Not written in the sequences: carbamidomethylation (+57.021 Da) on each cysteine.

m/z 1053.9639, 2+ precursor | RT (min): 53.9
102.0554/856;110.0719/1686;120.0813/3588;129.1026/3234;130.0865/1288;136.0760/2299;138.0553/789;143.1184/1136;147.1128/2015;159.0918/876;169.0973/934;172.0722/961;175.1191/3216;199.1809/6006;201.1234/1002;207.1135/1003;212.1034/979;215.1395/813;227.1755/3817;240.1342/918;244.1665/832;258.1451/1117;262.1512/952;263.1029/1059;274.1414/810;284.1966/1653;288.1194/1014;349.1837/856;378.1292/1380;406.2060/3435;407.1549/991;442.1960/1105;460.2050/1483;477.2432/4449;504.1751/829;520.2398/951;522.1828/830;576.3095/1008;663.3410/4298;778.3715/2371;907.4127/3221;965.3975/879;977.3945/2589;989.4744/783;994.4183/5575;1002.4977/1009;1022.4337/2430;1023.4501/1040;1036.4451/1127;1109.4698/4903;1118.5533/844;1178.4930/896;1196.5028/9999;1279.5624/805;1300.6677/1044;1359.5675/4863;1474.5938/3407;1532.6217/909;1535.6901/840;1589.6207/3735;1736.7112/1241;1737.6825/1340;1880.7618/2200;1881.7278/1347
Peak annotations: 175.12 y1 | 262.15 y2 | 349.18 y3 | 406.21 y4 | 477.24 y5 | 576.31 y6 | 663.34 y7 | 778.37 y8 | 907.41 y9 | 1022.43 y10 | 1109.47 y11 | 1196.50 y12 | 1359.57 y13 | 1474.59 y14 | 1589.62 y15 | 1880.76 y18 | 227.18 b2 | 284.20 b3 | 1178.49 y12-H2O | 199.18 a2 | 240.13 int(LGS-H2O) | 258.15 int(LGS) | 263.10 int(FD) | 378.13 int(FDD) | 407.15 int(GSFD) | 102.06 immonium E | 120.08 immonium F | 136.08 immonium Y
First choice: ILGSFDDYSSDEDSVAGSSR (confidence 99%)
Mods: none; Calculated monoisotopic mass: 2105.9025 Da; Precursor error: +5.1 ppm; Bonds covered: 17 of 19; Protein match: Acetyl-CoA carboxylase 2 (ACACB, O00763); Position in protein: 166-185; Observed mass: 2105.913 Da; Order taken from the database: S4-F5

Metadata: This sample is of Homo sapiens origin. Sample details: material: liver tissue; method: LC-MS/MS, Q Exactive HF. Which fragmentation method? HCD.